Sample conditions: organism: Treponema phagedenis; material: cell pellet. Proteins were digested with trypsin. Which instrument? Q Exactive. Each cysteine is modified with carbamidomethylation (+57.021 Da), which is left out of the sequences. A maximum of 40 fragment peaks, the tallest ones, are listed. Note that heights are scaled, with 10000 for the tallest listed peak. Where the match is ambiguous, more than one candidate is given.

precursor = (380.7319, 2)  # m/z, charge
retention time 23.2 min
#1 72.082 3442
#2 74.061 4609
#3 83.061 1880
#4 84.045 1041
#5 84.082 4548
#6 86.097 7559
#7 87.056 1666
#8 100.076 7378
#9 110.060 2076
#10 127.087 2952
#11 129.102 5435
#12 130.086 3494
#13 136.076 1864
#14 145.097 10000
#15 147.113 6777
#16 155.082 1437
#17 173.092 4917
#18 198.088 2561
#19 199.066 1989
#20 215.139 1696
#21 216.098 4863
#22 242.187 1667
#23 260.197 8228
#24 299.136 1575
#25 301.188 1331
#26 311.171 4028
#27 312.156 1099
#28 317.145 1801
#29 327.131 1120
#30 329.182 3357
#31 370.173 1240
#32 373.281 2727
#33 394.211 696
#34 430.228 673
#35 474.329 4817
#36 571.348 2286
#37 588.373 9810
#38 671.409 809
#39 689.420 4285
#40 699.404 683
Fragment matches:
  147.11 y1
  260.20 y2
  373.28 y3
  474.33 y4
  588.37 y5
  689.42 y6
  173.09 b2
  129.10 y1-H2O
  130.09 y1-NH3
  242.19 y2-H2O
  571.35 y5-NH3
  671.41 y6-H2O
  155.08 b2-H2O
  370.17 b4-H2O
  145.10 a2
  198.09 internal-TN-H2O
  215.14 internal-TI
  216.10 internal-TN
  299.14 internal-TNT-H2O
  311.17 internal-NTI-H2O
  317.15 internal-TNT
  329.18 internal-NTI
  430.23 internal-TNTI
  74.06 imm. T
  84.08 imm. K-NH3
  86.10 imm. L/I
  87.06 imm. N
Top candidate: ATNTILK
Match confidence: high
PTMs: none; Monoisotopic mass: 759.4491 Da; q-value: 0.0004